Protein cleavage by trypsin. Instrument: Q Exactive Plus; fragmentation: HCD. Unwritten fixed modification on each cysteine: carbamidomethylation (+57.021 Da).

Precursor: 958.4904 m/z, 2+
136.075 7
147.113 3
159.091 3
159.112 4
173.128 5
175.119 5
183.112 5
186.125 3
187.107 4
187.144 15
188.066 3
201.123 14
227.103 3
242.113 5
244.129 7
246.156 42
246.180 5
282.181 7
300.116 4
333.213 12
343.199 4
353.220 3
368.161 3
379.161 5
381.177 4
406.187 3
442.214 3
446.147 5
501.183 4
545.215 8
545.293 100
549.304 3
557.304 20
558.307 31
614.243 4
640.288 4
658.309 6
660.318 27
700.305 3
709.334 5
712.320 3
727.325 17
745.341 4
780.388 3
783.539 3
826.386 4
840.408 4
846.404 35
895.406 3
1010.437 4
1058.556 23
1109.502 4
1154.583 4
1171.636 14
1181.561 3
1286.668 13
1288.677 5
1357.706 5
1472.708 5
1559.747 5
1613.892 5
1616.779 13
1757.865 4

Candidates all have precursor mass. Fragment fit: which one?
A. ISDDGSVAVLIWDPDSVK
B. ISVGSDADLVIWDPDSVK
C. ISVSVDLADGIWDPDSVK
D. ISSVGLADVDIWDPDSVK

Option: B; peptide: ISVGSDADLVIWDPDSVK. In terms of matched b and y ions, the counts are 9 for A, 16 for B, 8 for C and 8 for D.

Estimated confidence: secure, 99%
Identified fragments:
y1	147.113
Imm-W	159.091
internal-SV-CO	159.112
a2	173.128
b2-H2O	183.112
internal-SV	187.107
b2	201.123
internal-SVG	244.129
y2	246.180
b3-H2O	282.181
y3	333.213
y5	545.293
y6	660.318
b8-H2O	727.325
b8	745.341
y14++	780.388
b9-H2O	840.408
y7	846.404
y9	1058.556
y10	1171.636
y11	1286.668
y12	1357.706
y13	1472.708
y14	1559.747
y15	1616.779